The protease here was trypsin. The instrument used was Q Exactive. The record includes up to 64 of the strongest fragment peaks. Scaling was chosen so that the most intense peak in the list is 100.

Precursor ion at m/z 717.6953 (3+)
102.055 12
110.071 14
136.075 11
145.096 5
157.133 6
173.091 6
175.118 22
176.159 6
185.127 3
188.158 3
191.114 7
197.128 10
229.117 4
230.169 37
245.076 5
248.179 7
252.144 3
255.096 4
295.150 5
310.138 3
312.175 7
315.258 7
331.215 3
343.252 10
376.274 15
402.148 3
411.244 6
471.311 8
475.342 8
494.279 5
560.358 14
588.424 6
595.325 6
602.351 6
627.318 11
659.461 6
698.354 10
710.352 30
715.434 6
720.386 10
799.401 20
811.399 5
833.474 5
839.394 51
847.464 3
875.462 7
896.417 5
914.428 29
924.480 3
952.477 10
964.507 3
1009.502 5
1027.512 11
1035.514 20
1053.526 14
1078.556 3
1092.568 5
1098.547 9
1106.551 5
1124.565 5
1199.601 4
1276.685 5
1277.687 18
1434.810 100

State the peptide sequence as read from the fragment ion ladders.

The precursor ion at m/z 717.6953 carries charge 3+, so its neutral mass is 2150.064 Da.

Reading the y ions from the C-terminus, with water plus a proton (19.018) as the start:
y1 175.118: +156.100 = R
y2 312.175: +137.057 = H
y3 411.244: +99.069 = V
y5 627.318: +216.074 = tentatively D + T, or E + S, order unknown
y6 698.354: +71.036 = A
y7 799.401: +101.047 = T
y8 914.428: +115.027 = D
y9 1027.512: +113.084 = L/I
y10 1098.547: +71.035 = A
y11 1199.601: +101.054 = T
Step from the last y ion to MH+: 951.47 = a gap, not read here

b series | from N-terminus | start H+ (1.007):
b1 331.215: +330.208 = T with the terminal +229.16
b2 494.279: +163.064 = Y
b3 595.325: +101.046 = T
b4 710.352: +115.027 = D
b5 839.394: +129.042 = E
b6 952.477: +113.083 = L/I
b7 1053.526: +101.049 = T
b8 1124.565: +71.039 = A

Together the steps give (tmt)-TYTDELTALDTA[gap 216.074]VHR, with each open stretch written as its mass. Read L as L or I.

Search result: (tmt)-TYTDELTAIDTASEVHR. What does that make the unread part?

Gap 216.074 -> SE (216.075)
The whole peptide comes to 2150.069 Da, against 2150.064 measured.

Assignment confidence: 99%
Annotation: 102.055 (E immonium), 110.071 (H immonium), 136.075 (Y immonium), 145.096 (internal-TA-CO), 157.133 (internal-AI-CO), 173.091 (internal-TA), 175.118 (y1), 185.127 (internal-AI), 229.117 (internal-ID), 230.169 (cleaved tag), 245.076 (internal-DE), 295.150 (y2-NH3), 312.175 (y2), 331.215 (b1), 411.244 (y3), 494.279 (b2), 595.325 (b3), 627.318 (y5), 698.354 (y6), 710.352 (b4), 799.401 (y7), 811.399 (a5), 839.394 (b5), 896.417 (y8-H2O), 914.428 (y8), 924.480 (a6), 952.477 (b6), 1009.502 (y9-H2O), 1027.512 (y9), 1035.514 (b7-H2O), 1053.526 (b7), 1098.547 (y10), 1106.551 (b8-H2O), 1124.565 (b8), 1199.601 (y11)